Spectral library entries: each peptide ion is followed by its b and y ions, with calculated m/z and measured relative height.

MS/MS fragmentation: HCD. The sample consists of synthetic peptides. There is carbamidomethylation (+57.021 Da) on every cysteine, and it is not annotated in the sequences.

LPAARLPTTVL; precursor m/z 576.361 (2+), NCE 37
132.102 31 y1
211.144 21 b2
231.170 38 y2
255.163 5 b5++
282.181 4 b3
311.705 2 b6++
332.218 2 y3
353.218 2 b4
360.232 3 b7++
410.756 5 b8++
461.279 5 b9++
509.319 37 b5
510.814 1 b10++
519.819 6 y10++
530.318 7 y5
622.404 15 b6
643.403 2 y6
719.456 1 b7
799.504 8 y7
820.504 20 b8
870.541 25 y8
921.552 67 b9
941.578 100 y9
1020.620 15 b10
1038.631 65 y10

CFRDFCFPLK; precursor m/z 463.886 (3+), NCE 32
147.113 89 y1
179.128 6 y3++
260.197 36 y2
290.121 18 b4++
308.106 6 b2
357.250 100 y3
363.655 12 b5++
443.670 10 b6++
504.318 65 y4
541.776 17 y8++
579.234 34 b4
615.310 28 y9++
664.349 21 y5
726.303 44 b5
886.333 20 b6
1033.402 20 b7

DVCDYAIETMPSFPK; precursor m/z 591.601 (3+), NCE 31
147.113 59 y1
215.103 35 b2
244.166 71 y2
288.163 9 y5++
375.133 11 b3
391.234 14 y3
478.266 21 y4
490.160 12 b4
575.319 100 y5
653.224 10 b5
706.359 10 y6
724.261 26 b6
807.407 20 y7
936.450 13 y8
966.387 9 b8
1049.534 8 y9
1120.571 8 y10